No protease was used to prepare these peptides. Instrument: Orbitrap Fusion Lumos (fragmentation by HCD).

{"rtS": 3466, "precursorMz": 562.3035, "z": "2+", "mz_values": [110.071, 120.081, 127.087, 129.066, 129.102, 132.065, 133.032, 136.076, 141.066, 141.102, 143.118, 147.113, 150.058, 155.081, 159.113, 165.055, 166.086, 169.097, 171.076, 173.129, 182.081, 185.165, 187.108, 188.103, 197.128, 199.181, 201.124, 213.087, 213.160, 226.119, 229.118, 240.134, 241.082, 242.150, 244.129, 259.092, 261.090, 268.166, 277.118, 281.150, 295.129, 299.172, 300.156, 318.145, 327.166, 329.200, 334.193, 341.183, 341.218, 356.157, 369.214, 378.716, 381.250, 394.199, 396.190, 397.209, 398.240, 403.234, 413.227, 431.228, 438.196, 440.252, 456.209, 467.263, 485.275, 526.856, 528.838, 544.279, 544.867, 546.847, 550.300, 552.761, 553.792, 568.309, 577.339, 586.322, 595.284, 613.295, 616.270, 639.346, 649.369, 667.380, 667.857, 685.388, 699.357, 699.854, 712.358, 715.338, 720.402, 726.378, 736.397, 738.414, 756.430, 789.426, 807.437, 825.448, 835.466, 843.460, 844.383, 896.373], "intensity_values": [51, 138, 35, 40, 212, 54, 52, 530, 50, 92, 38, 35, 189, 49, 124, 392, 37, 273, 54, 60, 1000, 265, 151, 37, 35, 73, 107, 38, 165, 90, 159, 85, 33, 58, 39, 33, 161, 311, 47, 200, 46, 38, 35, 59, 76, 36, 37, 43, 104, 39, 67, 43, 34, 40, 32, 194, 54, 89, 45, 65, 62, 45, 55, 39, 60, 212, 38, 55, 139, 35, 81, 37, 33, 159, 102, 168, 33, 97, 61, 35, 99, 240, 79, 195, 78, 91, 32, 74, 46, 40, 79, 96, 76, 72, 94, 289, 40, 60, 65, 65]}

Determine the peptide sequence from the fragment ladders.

The precursor at m/z 562.3035, charge 2+, has a neutral mass of 1122.592 Da.

y series (read from the C-terminus; start 19.018, water plus a proton):
y1 182.081: +163.063 = Y
y2 281.150: +99.069 = V
y(n) 726.378: +445.228 = an unassigned stretch
Last y -> MH+ (whole peptide): 397.22 = an unassigned stretch

With a proton (1.007) as the starting point, the b ladder from the N-terminus reads:
b2 213.160: +212.153 = maybe L/I + V; order not shown
b3 341.218: +128.058 = Q
b4 398.240: +57.022 = G
b5 485.275: +87.035 = S
b6 586.322: +101.047 = T
b7 685.388: +99.066 = V
b8 756.430: +71.042 = A
b9 843.460: +87.030 = S
What remains between the final b ion and the whole peptide (MH+, less water)? 262.13 = maybe V + Y; order not shown

These steps get as far as {212.153}QGSTVASVY, leaving the gaps open.

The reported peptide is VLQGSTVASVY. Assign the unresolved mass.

Gap 212.153 -> VL (212.152)
Its calculated mass is 1122.592 Da, and the precursor gives 1122.592.

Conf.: 95%
Explained peaks:
* 182.081 = y1
* 281.150 = y2
* 726.378 = y7
* 213.160 = b2
* 341.218 = b3
* 398.240 = b4
* 485.275 = b5
* 586.322 = b6
* 685.388 = b7
* 756.430 = b8
* 843.460 = b9
* 467.263 = b5-18
* 568.309 = b6-18
* 667.380 = b7-18
* 738.414 = b8-18
* 825.448 = b9-18
* 185.165 = a2
* 553.792 = precursor-17^2+
* 299.172 = LQG internal
* 136.076 = Imm-Y